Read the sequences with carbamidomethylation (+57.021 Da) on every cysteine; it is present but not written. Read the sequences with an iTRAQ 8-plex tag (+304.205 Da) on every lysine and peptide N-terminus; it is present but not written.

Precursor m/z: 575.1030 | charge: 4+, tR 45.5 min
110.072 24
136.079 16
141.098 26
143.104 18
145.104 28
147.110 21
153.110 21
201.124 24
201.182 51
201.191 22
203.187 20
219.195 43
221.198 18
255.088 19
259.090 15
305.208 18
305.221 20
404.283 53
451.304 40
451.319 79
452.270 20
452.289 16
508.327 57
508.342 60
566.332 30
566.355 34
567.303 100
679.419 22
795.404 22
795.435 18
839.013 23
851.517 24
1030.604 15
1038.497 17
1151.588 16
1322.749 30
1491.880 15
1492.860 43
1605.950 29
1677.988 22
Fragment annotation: [(110.072, "imm(H)"), (404.283, "b_1"), (451.319, "y_1"), (508.327, "y_8-17^2"), (508.342, "y_2"), (839.013, "b_15^2"), (1322.749, "b_11"), (1492.860, "b_13"), (1605.950, "b_14")]
Hits:
#1 VLGLGDLGVHGIGIAIGK (good, 90%)
Mods: only the fixed ones | Share of listed intensity explained: 34% | Bonds covered: 7 of 17 | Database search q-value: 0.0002 | Neutral mass: 2296.383 Da

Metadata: Taxon: Arachis hypogaea. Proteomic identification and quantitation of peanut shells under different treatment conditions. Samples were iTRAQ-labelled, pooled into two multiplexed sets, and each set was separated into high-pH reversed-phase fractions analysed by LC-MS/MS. Sample details: run type: fraction series; material: shell; extract: high-pH reversed-phase peptide fraction; itraq channels: mixed treatment conditions. The digest was prepared with trypsin. The measurements were made on TripleTOF 5600.